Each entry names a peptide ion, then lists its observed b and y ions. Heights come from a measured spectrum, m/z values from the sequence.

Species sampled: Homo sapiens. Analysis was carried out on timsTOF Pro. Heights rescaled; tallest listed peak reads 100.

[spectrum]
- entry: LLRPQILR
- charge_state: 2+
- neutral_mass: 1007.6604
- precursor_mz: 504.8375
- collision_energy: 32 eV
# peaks
834.5560; 32 [b7]
721.4719; 45 [b6]
626.3984; 100 [y5]
608.3879; 28 [b5]
529.3456; 15 [y4]
401.2871; 22 [y3]
383.2765; 23 [b3]

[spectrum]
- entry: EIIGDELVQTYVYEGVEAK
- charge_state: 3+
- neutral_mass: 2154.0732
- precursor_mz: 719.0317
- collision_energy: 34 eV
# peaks
1385.6947; 27 [y12]
1360.6995; 26 [b12]
1286.6263; 31 [y11]
1158.5677; 57 [y10]
1098.5677; 34 [b10]
1057.5200; 27 [y9]
894.4567; 62 [y8]
869.4615; 13 [b8]
795.3883; 100 [y7]
770.3931; 79 [b7]
657.3090; 24 [b6]
632.3250; 77 [y6]
529.2637; 56 [y9++]
528.2664; 39 [b5]
503.2824; 63 [y5]
413.2395; 38 [b4]
347.1925; 29 [y3]

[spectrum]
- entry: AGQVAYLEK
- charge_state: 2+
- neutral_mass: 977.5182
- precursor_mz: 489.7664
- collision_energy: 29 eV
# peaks
907.4883; 31 [y8]
850.4669; 46 [y7]
722.4083; 100 [y6]
623.3399; 67 [y5]
552.3028; 87 [y4]
427.2299; 72 [b5]
389.2395; 74 [y3]
356.1928; 58 [b4]
257.1244; 80 [b3]

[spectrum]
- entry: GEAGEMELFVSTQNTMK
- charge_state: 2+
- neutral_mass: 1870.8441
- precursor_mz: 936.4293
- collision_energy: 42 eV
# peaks
1614.7502; 36 [y14]
1297.6456; 47 [y11]
1168.6030; 35 [y10]
1063.4764; 49 [b10]
1055.5190; 45 [y9]
964.4081; 35 [b9]
908.4506; 36 [y8]
817.3397; 53 [b8]
809.3822; 47 [y7]
722.3502; 100 [y6]
704.2556; 44 [b7]
621.3025; 31 [y5]
575.2130; 63 [b6]
444.1725; 77 [b5]

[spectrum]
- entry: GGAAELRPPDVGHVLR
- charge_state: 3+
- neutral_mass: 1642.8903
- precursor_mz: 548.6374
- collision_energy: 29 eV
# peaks
1063.5531; 47 [b11]
989.5527; 64 [y9]
964.4847; 28 [b10]
892.4999; 38 [y8]
729.9124; 55 [y13++]
694.3939; 17 [y12++]
680.4202; 29 [y6]
655.3522; 71 [b7]
629.8726; 94 [y11++]
629.3204; 59 [b13++]
581.3518; 42 [y5]
573.3306; 100 [y10++]
387.2714; 58 [y3]